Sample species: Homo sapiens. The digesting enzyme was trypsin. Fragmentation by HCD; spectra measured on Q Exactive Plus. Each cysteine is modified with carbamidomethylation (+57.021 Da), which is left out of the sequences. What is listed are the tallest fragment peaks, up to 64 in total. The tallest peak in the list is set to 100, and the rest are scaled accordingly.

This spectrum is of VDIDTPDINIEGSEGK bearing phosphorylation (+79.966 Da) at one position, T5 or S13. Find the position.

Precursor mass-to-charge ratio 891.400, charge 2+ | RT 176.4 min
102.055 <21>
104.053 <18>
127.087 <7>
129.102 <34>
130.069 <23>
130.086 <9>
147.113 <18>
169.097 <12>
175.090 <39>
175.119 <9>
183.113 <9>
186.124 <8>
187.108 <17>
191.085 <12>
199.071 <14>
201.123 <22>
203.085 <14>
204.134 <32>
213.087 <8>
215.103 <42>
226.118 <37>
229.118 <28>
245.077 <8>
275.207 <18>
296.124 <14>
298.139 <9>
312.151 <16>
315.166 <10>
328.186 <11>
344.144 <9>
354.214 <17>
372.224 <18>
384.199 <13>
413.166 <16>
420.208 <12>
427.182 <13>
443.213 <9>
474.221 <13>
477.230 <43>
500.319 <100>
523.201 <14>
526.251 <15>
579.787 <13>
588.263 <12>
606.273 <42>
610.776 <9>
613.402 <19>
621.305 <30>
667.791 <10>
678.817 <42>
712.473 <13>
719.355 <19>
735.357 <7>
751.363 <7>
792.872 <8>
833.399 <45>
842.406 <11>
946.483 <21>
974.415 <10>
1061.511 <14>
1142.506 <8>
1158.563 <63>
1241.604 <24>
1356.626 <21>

The position is T5, as in VDIDT(+79.97)PDINIEGSEGK. Fits T5, not S13: y5+ at 477.230, y8+ at 833.399 and y11+ at 1158.563.

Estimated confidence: secure, 99%
Interpreted peaks: 1158.56 [y11+], 833.40 [y8+], 477.23 [y5+], 678.82 [y13-H3PO4++], 606.27 [y6+], 215.10 [b2+], 129.10 [y1-H2O+], 204.13 [y2+], 621.31 [y12-H3PO4++], 229.12 [int. DI], 1241.60 [y12-H3PO4+], 201.12 [int. DI-CO], 1356.63 [y13-H3PO4+], 102.06 [E immonium], 946.48 [y9+], 719.36 [y7+], 147.11 [y1+], 187.11 [a2+], 526.25 [b5-H3PO4+], 1061.51 [y10+], 579.79 [y11++], 588.26 [y6-H2O+], 420.21 [y4+], 842.41 [prec-H3PO4++], 328.19 [b3+], 315.17 [y3-H2O+], 344.14 [int. DID], 130.09 [y1-NH3+], 443.21 [b4+], 213.09 [int. PD], 186.12 [y2-H2O+], 792.87 [y15-H3PO4++], 735.36 [y14-H3PO4++]